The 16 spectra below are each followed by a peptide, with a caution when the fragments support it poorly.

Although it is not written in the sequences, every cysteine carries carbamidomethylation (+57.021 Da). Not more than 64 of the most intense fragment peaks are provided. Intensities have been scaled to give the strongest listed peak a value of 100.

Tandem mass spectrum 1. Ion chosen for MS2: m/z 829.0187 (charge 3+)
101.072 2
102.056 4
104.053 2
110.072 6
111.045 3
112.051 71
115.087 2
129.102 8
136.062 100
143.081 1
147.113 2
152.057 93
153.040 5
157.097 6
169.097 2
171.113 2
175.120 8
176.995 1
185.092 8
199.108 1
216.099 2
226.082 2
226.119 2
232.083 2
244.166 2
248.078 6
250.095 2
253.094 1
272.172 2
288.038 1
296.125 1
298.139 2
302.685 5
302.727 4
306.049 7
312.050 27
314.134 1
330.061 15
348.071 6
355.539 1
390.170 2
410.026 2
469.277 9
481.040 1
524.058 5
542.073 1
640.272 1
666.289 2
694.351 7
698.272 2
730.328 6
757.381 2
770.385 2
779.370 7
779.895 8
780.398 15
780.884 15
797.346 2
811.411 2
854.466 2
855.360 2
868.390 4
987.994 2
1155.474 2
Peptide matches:
1) HDSQETVAATDMQSQSQTQS(+79.97)PK selected as M+1 (fair, 80%)
2) HDSQETVAATDMQSQSQT(+79.97)QSPK selected as M+1 (speculative, 5%)
3) none of these (speculative, 15%)
Localization is not certain.
Protein: Helicase swr-1 (crf1-1, Q7S133)
Fragment annotation, taking the likeliest candidate: imm. Q 101.072, imm. E 102.056, imm. M 104.053, imm. H 110.072, y1-H2O 129.102, y1 147.113, y3-H3PO4^2 157.097, b4-NH3^2 226.082, y2 244.166, b2 253.094, b7-H2O^2 390.170, y5 640.272, b6 698.272, y7-H3PO4 757.381, b7 797.346, y7 855.360, b8 868.390, b11 1155.474

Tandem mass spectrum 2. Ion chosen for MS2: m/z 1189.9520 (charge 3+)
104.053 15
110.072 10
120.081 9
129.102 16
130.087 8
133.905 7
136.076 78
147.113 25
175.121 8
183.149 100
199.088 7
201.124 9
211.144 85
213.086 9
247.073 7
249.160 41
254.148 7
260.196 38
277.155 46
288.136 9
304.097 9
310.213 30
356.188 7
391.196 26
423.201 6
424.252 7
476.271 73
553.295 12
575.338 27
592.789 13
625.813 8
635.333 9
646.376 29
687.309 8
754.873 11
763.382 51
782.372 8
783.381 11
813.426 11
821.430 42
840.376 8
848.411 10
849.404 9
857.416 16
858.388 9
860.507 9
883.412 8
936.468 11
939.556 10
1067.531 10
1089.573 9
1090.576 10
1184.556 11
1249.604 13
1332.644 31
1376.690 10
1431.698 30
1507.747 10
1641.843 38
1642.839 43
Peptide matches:
1) YLNAQNTIHELLDMGVIPIVNENDTLAVSEIK selected as M+1 (good, 90%)
Calculated mass: 3565.8338 Da; Protein: Glutamate 5-kinase (pro-4, Q7RYM2); Stretches of unproven order: Y1-L2, A4-E10, L11-D13, M14-G15, V16-I17, P18-V20, N21-E22, N23-D24, T25-L26, S29-E30
Fragment annotation: imm. M 104.053, imm. H 110.072, y1-H2O 129.102, y1-NH3 130.087, imm. Y 136.076, y1 147.113, internal IP-CO 183.149, internal IP 211.144, internal DM 247.073, a2 249.160, y2 260.196, b2 277.155, internal MGV 288.136, internal DMG 304.097, internal VIP 310.213, b3 391.196, internal PIVN 424.252, y4 476.271, internal PIVNE 553.295, y5 575.338, b10^2 592.789, y6 646.376, b6-NH3 687.309, b13-NH3^2 754.873, b13^2 763.382, y15^2 821.430, b15-H2O^2 848.411, b15^2 857.416, y8 860.507, y10 1089.573, y10 isotope 1090.576, b10 1184.556, y12 1332.644, b13-H2O 1507.747, y15 1641.843, y15 isotope 1642.839

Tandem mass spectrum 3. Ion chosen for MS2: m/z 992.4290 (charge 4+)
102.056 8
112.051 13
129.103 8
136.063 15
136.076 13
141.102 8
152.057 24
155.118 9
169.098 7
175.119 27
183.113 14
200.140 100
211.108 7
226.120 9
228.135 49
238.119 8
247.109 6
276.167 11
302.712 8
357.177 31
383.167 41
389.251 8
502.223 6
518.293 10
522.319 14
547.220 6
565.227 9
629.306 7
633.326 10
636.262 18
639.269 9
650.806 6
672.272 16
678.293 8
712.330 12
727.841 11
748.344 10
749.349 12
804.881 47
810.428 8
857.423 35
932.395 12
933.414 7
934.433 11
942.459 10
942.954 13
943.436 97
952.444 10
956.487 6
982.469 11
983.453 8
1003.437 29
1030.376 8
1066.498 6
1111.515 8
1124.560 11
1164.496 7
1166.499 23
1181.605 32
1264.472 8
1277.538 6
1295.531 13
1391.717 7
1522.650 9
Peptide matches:
1) QGTES(+79.97)PALATSST(+79.97)PDKPASLAAGNEPSQEGDSSNPHIR selected as M+2 (speculative, 15%)
2) QGTES(+79.97)PALATSSTPDKPAS(+79.97)LAAGNEPSQEGDSSNPHIR selected as M+2 (speculative, 5%)
3) QGTES(+79.97)PALATSS(+79.97)TPDKPASLAAGNEPSQEGDSSNPHIR selected as M+2 (speculative, 5%)
4) QGTES(+79.97)PALATS(+79.97)STPDKPASLAAGNEPSQEGDSSNPHIR selected as M+2 (speculative, 5%)
5) none of these (fair, 70%)
Localization is not certain.
Fragment annotation, taking the likeliest candidate: imm. E 102.056, y1 175.119, y4 522.319, y13^2 712.330, y7 810.428, y18^2 933.414, y9 982.469, y10 1111.515

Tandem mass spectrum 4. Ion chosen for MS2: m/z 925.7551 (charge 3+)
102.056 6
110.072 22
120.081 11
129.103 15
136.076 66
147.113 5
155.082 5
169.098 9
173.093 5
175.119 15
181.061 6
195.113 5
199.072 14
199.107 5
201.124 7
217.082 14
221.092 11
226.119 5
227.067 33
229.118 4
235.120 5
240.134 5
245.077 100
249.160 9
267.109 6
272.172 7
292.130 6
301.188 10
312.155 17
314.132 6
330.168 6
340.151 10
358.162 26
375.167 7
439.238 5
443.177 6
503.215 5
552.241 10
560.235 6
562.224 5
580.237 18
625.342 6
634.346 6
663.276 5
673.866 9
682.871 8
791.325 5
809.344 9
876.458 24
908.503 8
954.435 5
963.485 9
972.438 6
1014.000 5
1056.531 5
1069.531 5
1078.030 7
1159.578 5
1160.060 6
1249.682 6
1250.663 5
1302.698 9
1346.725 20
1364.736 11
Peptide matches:
1) EDIYGATPTDEHPPPFPPRPTS(+79.97)SGK selected as M+2 (speculative, 35%)
2) EDIYGATPTDEHPPPFPPRPTSS(+79.97)GK selected as M+2 (speculative, 25%)
3) EDIYGATPTDEHPPPFPPRPT(+79.97)SSGK selected as M+2 (speculative, 25%)
4) none of these (speculative, 15%)
Localization is not certain.
Protein: DUF500 and UBA/TS-N domain-containing protein (NCU05881, Q7S527)
Fragment annotation, taking the likeliest candidate: a1 102.056, imm. H 110.072, imm. F 120.081, y1-H2O 129.103, imm. Y 136.076, y1 147.113, internal AT-H2O 155.082, internal AT 173.093, internal PP 195.113, internal TP 199.107, internal DI-CO 201.124, a2 217.082, internal YG 221.092, b2-H2O 227.067, internal DI 229.118, internal HP 235.120, b2 245.077, internal EH 267.109, internal YGA 292.130, internal PTD 314.132, a3 330.168, b3-H2O 340.151, b3 358.162, internal PTDE 443.177, b4-H2O 503.215, b5-H2O 560.235, internal PTDEH 580.237, y12-H3PO4^2 625.342, y13-H3PO4^2 673.866, y9-H3PO4 908.503, y18-H3PO4^2 963.485, b18-H2O^2 972.438, y19-H3PO4^2 1014.000, y21-H3PO4^2 1078.030, y22-H3PO4^2 1159.578, y12-H3PO4 1249.682, y13-H3PO4 1346.725

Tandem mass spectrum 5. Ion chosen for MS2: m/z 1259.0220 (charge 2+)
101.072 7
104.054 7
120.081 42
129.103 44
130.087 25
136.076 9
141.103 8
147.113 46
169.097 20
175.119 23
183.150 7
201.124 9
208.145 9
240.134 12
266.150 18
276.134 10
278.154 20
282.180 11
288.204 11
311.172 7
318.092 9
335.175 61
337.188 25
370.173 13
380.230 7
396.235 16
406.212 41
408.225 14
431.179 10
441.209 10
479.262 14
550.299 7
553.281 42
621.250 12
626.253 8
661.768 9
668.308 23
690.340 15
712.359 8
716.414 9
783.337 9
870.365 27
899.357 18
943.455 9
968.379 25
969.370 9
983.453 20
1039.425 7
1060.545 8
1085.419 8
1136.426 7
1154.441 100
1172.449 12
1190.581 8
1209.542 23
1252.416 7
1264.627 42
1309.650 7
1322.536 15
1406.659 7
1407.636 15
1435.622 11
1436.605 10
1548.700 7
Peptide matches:
1) S(+79.97)ADYDRYDADPAILSDDFAGMK selected as M+1 (firm, 99%)
Calculated mass: 2515.0251 Da; Protein: CUE domain-containing protein (NCU11427, A7UXH9); Stretches of unproven order: S1-D10, P11-I13
Fragment annotation: imm. M 104.054, imm. F 120.081, y1-H2O 129.103, y1-NH3 130.087, imm. Y 136.076, internal PA-CO 141.103, y1 147.113, internal PA 169.097, internal LS 201.124, internal FAG 276.134, y2 278.154, internal PAI 282.180, internal SDD 318.092, y3 335.175, y4 406.212, internal LSDD 431.179, y5 553.281, b11-H3PO4^2 626.253, b12-H3PO4^2 661.768, y6 668.308, y7 783.337, y8 870.365, b8-H3PO4 968.379, y9 983.453, b10-H3PO4 1154.441, prec-H3PO4^2 1209.542, b10 1252.416, y12 1264.627, b12-H3PO4 1322.536, b13-H3PO4 1435.622, b14-H3PO4 1548.700

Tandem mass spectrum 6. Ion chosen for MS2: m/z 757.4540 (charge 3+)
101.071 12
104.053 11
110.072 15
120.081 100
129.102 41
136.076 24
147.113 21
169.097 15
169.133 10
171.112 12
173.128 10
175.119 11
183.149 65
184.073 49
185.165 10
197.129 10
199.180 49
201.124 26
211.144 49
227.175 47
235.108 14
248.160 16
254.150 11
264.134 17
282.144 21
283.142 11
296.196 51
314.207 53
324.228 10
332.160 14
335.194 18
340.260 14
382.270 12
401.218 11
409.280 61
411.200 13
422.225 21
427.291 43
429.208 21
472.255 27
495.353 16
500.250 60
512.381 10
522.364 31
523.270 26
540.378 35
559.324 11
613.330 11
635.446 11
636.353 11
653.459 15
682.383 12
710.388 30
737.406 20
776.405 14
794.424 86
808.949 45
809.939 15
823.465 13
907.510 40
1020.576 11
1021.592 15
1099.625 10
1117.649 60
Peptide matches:
1) LLSLLLPPSFAPLIGTLTSSTK selected as M+1 (firm, 99%)
Calculated mass: 2268.3345 Da; Protein: ATP-dependent RNA helicase (NCU09756, Q7S0W1); Stretches of unproven order: P7-A11, P12-L13
Fragment annotation: imm. F 120.081, y1-H2O 129.102, y1 147.113, internal AP 169.097, internal IG 171.112, internal LS-CO 173.128, internal LP-CO 183.149, a2 199.180, internal LS 201.124, internal LP 211.144, b2 227.175, internal SF 235.108, y2 248.160, internal PPS-H2O 264.134, internal PPS 282.144, b3-H2O 296.196, b3 314.207, internal LLP 324.228, internal PSF 332.160, y3 335.194, internal LLL 340.260, b4-H2O 409.280, y4 422.225, b4 427.291, internal PPSFA 500.250, a5 512.381, b5-H2O 522.364, y5 523.270, b5 540.378, y11^2 559.324, internal PSFAPL 613.330, b6-H2O 635.446, y6 636.353, b6 653.459, y7 737.406, y8-H2O 776.405, y8 794.424, y16^2 808.949, y9 907.510, y11-H2O 1099.625, y11 1117.649

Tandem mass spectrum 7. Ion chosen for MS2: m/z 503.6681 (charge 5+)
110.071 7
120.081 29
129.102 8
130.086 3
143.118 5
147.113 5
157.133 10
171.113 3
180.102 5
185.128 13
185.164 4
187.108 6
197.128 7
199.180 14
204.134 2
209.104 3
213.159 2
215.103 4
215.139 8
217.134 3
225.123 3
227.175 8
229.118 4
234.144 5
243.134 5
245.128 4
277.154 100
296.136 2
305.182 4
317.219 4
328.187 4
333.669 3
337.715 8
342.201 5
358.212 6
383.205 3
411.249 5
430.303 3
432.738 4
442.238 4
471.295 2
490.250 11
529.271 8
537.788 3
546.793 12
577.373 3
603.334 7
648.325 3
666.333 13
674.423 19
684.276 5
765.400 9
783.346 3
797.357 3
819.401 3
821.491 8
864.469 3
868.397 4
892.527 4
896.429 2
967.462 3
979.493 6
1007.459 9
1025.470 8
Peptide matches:
1) ELVDTAHAMGIAVLLDVVHSHASK selected as M+1 (firm, 99%)
Calculated mass: 2512.3108 Da; Protein: 1,4-alpha-glucan-branching enzyme (NCU05429, V5IQZ6); Stretches of unproven order: E1-L2, D4-G10, I11-V13
Fragment annotation: imm. H 110.071, y1-H2O 129.102, y1-NH3 130.086, y1 147.113, a2 215.139, b2-H2O 225.123, y2 234.144, b2 243.134, internal SHA 296.136, y3 305.182, internal LVD 328.187, y6^2 333.669, b3 342.201, y7^2 383.205, y8^2 432.738, y4 442.238, y9^2 490.250, y5 529.271, y10-H2O^2 537.788, y10^2 546.793, y11^2 603.334, y6-H2O 648.325, y6 666.333, y7 765.400, b8-H2O 819.401, y8 864.469, y9 979.493, b10-H2O 1007.459, b10 1025.470

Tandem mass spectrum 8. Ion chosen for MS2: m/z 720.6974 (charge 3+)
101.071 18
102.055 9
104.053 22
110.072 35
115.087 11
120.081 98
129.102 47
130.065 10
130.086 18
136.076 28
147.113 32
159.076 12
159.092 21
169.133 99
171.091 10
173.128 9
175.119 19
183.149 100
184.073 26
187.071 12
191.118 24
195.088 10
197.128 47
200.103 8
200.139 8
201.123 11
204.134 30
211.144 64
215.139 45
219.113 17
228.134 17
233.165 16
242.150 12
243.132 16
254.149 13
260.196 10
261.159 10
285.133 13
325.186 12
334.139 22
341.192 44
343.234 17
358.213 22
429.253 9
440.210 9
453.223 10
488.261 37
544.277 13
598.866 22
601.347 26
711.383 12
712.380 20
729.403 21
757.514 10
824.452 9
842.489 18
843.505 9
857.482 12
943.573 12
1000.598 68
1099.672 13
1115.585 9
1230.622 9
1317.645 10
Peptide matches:
1) GGLPLFADASDDGTLQIFHGK selected as M+1 (firm, 99%)
Calculated mass: 2158.0695 Da; Protein: Ribosome biogenesis protein erb1 (erb1, Q7SEM3); Stretches of unproven order: G1-L3, L5-A9, D12-T14
Fragment annotation: imm. Q 101.071, imm. H 110.072, imm. F 120.081, y1-H2O 129.102, y1-NH3 130.086, y1 147.113, a3 200.139, y2 204.134, b3 228.134, b4 325.186, internal FAD 334.139, y3 341.192, internal PLF 358.213, internal PLFA 429.253, y4 488.261, internal PLFAD 544.277, y5 601.347, y6-NH3 712.380, y6 729.403, y7 842.489, y10 1115.585, y11 1230.622, y12 1317.645

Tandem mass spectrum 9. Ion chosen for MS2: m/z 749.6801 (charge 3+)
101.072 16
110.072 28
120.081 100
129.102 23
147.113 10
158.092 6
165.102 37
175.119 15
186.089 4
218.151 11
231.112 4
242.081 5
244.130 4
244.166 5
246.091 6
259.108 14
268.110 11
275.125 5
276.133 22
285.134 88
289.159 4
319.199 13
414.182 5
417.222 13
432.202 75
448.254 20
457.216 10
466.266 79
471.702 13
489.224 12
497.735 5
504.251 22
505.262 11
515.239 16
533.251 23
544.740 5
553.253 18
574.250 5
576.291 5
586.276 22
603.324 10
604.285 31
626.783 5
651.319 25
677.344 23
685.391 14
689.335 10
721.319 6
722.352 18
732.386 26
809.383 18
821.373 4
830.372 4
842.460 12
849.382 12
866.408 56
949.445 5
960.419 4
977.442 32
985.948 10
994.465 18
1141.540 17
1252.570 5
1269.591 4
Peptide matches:
1) FQGQNHHQQFQGSAFSGAGGR selected as M+1 (firm, 99%)
Calculated mass: 2245.0162 Da; Protein: RNA splicing factor Pad-1 (Pad-1, Q7RVN7); Stretches of unproven order: F1-Q2, G3-H7, G17-A18
Fragment annotation: imm. Q 101.072, imm. H 110.072, imm. F 120.081, y1-NH3 158.092, y1 175.119, b2-NH3 259.108, internal HH 275.125, b2 276.133, y3 289.159, y5 417.222, b8^2 489.224, y11^2 497.735, y6 504.251, b9-NH3^2 544.740, b9^2 553.253, b10^2 626.783, y7 651.319, y8 722.352, y9 809.383, a7 821.373, b7 849.382, y10 866.408, b8-NH3 960.419, b8 977.442, y19^2 985.948, y11 994.465, y12 1141.540, b10 1252.570, y13 1269.591

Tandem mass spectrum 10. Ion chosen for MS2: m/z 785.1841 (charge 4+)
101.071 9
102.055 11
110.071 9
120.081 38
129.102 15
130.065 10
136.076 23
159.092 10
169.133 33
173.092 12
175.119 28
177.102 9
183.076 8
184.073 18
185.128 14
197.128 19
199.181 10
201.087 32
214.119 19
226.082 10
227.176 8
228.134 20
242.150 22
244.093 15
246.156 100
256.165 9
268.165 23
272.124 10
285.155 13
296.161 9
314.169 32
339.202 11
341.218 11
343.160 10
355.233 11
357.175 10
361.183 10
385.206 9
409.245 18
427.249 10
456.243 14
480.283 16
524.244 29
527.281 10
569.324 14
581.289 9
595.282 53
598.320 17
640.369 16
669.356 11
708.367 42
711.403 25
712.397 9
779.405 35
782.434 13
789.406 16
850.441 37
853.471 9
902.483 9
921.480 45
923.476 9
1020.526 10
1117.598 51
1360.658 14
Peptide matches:
1) EALLAAAAAANLEVLQLINEPVAAALAYDAR selected as M+2 (good, 90%)
Calculated mass: 3134.6976 Da; Protein: Chaperone dnaK (NCU00692, Q7SHW2); Stretches of unproven order: E1-A2, L4-A6, N11-E20, P21-V22
Fragment annotation: imm. Q 101.071, a1 102.055, imm. Y 136.076, internal PV-CO 169.133, a2 173.092, y1 175.119, b2-H2O 183.076, internal AL 185.128, internal PV 197.128, internal LL-CO 199.181, b2 201.087, internal AAA 214.119, internal NE-H2O 226.082, internal LL 227.176, internal NL 228.134, internal LQ 242.150, internal NE 244.093, y2 246.156, internal LAA 256.165, internal PVA 268.165, internal AAAA 285.155, b3-H2O 296.161, b3 314.169, internal PVAA 339.202, internal VLQ 341.218, internal LQL 355.233, internal NLE 357.175, y3 361.183, b4-H2O 409.245, internal NLEV 456.243, b5-H2O 480.283, y4 524.244, b6 569.324, y5 595.282, b7 640.369, y6 708.367, b8 711.403, y7 779.405, b9 782.434, y8 850.441, b10 853.471, y9 921.480, y11 1117.598

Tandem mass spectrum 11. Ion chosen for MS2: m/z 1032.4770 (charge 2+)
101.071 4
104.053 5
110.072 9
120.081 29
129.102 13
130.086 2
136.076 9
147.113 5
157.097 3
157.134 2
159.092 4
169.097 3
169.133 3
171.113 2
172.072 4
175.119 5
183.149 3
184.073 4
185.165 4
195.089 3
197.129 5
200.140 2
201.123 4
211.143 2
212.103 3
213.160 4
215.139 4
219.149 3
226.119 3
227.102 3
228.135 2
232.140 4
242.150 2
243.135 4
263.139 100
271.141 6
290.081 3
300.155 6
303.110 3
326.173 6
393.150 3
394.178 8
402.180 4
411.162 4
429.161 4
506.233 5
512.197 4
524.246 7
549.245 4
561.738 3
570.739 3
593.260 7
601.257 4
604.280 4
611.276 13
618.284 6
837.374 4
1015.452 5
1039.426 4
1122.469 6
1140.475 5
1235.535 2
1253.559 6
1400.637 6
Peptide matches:
1) HGDTISPESDTLFVGNMPF (firm, 99%)
Calculated mass: 2062.9306 Da; Protein: Nuclear localization sequence binding protein (NCU03092, Q7SCZ4); Stretches of unproven order: H1-G2, D3-T4, P7-E8, S9-D10, V14-N16, P18-F19
Fragment annotation: imm. M 104.053, imm. H 110.072, imm. F 120.081, internal VG-CO 129.102, internal VG 157.097, internal GN 172.072, b2 195.089, internal TI-H2O 197.129, internal IS 201.123, internal TI 215.139, internal PE 227.102, y2 263.139, internal VGN 271.141, internal GNM 303.110, b4-H2O 393.150, y3 394.178, internal VGNM 402.180, b4 411.162, internal PESD 429.161, b5-H2O 506.233, b5 524.246, b11-H2O^2 561.738, b11^2 570.739, b6-H2O 593.260, b6 611.276, b12-H2O^2 618.284, b8 837.374, b10 1039.426, b11-H2O 1122.469, b11 1140.475, b12-H2O 1235.535, b12 1253.559, b13 1400.637

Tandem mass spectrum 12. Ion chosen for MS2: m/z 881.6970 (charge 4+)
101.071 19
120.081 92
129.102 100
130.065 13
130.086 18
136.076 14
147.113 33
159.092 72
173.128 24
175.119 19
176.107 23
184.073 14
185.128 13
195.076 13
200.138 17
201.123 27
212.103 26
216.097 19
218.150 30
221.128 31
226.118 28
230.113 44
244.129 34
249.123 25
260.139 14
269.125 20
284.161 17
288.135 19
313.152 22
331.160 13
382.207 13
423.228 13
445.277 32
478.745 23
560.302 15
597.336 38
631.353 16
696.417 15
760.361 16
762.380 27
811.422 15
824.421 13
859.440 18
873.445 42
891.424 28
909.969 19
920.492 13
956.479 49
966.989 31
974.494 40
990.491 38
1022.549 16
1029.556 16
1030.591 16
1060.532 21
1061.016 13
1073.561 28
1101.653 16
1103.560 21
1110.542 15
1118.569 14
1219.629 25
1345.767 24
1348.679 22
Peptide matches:
1) FTDKPNGLTVTQTWNTANALETKVEMADNLAK selected as M+2 (good, 95%)
Calculated mass: 3520.7508 Da; Protein: Mitochondrial outer membrane protein porin (B7H23.070, P07144); Stretches of unproven order: F1-T2, D3-G7, T11-Q12, T13-W14, A17-L20, T22-K23, M26-A27, N29-L30
Fragment annotation: imm. Q 101.071, imm. F 120.081, y1-H2O 129.102, y1-NH3 130.086, y1 147.113, imm. W 159.092, internal AL 185.128, y2-H2O 200.138, y2-NH3 201.123, internal PN 212.103, internal NT 216.097, y2 218.150, a2 221.128, internal TQ 230.113, internal DK 244.129, b2 249.123, internal TW-CO 260.139, internal PNG 269.125, internal TW 288.135, internal TQT-H2O 313.152, internal TQT 331.160, internal PNGL 382.207, y4 445.277, b9-H2O^2 478.745, y5 560.302, b7 760.361, y7 762.380, y16^2 859.440, b8 873.445, y8 891.424, y17^2 909.969, b9-H2O 956.479, y18^2 966.989, b9 974.494, y9 990.491, b10 1073.561, y20^2 1110.542, y11 1219.629, y12 1348.679

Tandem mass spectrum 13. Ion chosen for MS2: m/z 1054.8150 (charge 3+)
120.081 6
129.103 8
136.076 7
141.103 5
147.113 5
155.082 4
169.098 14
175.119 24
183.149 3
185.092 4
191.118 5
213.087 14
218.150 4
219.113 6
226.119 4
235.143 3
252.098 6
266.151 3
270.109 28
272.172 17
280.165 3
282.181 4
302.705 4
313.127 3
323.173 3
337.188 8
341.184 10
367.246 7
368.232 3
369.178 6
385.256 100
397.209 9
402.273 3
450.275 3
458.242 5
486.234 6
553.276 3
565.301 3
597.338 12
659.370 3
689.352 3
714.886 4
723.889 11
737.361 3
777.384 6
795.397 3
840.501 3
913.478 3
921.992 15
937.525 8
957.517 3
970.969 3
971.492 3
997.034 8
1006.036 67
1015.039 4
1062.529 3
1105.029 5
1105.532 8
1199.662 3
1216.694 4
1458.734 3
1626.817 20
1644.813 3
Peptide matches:
1) DPGVPAGPYPPGPPSGVSGPPYNQPMHAS(+79.97)PR selected as M+2 (fair, 80%)
2) DPGVPAGPYPPGPPSGVS(+79.97)GPPYNQPMHASPR selected as M+2 (speculative, 5%)
3) none of these (speculative, 15%)
Localization is not certain.
Protein: Histone deacetylation protein Rxt3 (NCU08417, V5INS1)
Fragment annotation, taking the likeliest candidate: imm. Y 136.076, y1 175.119, a2 185.092, b2 213.087, internal PAG 226.119, b3-H2O 252.098, b3 270.109, y2 272.172, internal PAGP 323.173, a4 341.184, b4 369.178, internal PAGPY 486.234, y7-H3PO4 777.384, y22-H3PO4^2 1105.029, b12 1105.532

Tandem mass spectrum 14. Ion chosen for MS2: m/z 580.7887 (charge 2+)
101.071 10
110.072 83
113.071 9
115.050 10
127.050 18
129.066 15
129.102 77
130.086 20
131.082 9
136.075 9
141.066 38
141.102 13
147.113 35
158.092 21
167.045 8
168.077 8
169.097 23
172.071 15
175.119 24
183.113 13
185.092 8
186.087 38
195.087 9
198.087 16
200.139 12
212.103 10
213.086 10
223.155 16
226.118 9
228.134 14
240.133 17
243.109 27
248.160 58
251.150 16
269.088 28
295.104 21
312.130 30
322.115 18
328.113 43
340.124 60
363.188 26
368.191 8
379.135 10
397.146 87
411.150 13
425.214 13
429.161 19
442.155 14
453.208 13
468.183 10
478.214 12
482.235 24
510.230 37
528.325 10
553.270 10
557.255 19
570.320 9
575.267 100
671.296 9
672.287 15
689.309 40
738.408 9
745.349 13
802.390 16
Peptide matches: unknown

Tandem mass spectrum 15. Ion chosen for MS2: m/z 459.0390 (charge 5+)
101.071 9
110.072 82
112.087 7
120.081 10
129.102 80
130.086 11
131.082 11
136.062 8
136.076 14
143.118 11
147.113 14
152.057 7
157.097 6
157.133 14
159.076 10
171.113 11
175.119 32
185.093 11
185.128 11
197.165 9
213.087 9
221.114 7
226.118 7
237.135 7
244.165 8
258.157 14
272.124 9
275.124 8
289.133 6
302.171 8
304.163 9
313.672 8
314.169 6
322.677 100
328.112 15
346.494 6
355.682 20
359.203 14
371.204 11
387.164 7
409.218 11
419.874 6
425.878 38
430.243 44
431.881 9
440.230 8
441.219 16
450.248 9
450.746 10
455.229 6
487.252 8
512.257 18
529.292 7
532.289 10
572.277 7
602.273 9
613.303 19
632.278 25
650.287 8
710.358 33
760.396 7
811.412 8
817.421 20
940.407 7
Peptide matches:
1) KLAIVHHPDKNPDDPTAHER selected as M+1 (fair, 80%)
2) KLAIVHHPDKN(+0.98)PDDPTAHER (speculative, 5%)
Either deamidation, or the instrument picked a heavier isotope.
Protein: DnaJ domain-containing protein (NCU06052, Q7S4Z8)
Fragment annotation, taking the likeliest candidate: imm. H 110.072, imm. R-NH3 112.087, y1 175.119, y3^2 221.114, y2 304.163, internal PDD 328.112, y9^3 346.494, y6^2 355.682, y3 441.219, y4 512.257, y5 613.303, y6 710.358, y8 940.407

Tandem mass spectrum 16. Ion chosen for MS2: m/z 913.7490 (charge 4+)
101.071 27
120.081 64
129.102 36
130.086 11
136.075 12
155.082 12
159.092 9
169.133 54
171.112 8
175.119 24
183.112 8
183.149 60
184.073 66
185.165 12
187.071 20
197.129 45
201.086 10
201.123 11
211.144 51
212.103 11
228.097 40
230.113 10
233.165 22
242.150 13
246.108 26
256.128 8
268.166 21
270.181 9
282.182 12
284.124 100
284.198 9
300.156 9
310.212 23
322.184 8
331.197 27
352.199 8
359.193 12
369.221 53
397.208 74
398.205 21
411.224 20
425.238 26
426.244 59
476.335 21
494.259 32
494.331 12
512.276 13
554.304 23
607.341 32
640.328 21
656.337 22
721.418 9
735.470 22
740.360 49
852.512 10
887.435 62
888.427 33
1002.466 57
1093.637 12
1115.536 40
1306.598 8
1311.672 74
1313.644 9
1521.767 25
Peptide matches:
1) STGLPLGLLLQPLAETQPGELPIPVLDFGEQGPPR selected as M+2 (tentative, 55%)
2) STGLPLGLLLQ(+0.98)PLAETQPGELPIPVLDFGEQGPPR selected as M+1 (speculative, 20%)
3) STGLPLGLLLQPLAETQ(+0.98)PGELPIPVLDFGEQGPPR selected as M+1 (speculative, 15%)
Either deamidation, or the instrument picked a heavier isotope.
Protein: Sec23/Sec24 family protein (NCU06868, Q7S0J9)
Fragment annotation, taking the likeliest candidate: imm. Q 101.071, imm. F 120.081, y1 175.119, b3-H2O 228.097, b3 246.108, internal GLP 268.166, internal PLA 282.182, internal PGE 284.124, internal LGL 284.198, internal GEL 300.156, internal IPV 310.212, a4 331.197, y3-NH3 352.199, b4 359.193, y3 369.221, internal PGEL 397.208, internal PLAE 411.224, internal PVLD 425.238, y4 426.244, internal PGELP 494.259, internal PLGLL 494.331, y5 554.304, internal PGELPI 607.341, internal PLAETQ 640.328, y12^2 656.337, b8-H2O 721.418, y7 740.360, b9 852.512, y8 887.435, y9 1002.466, y10 1115.536, y12 1311.672

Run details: The sample derives from Neurospora crassa. Digestion of the proteins employed trypsin. Instrument: Q Exactive.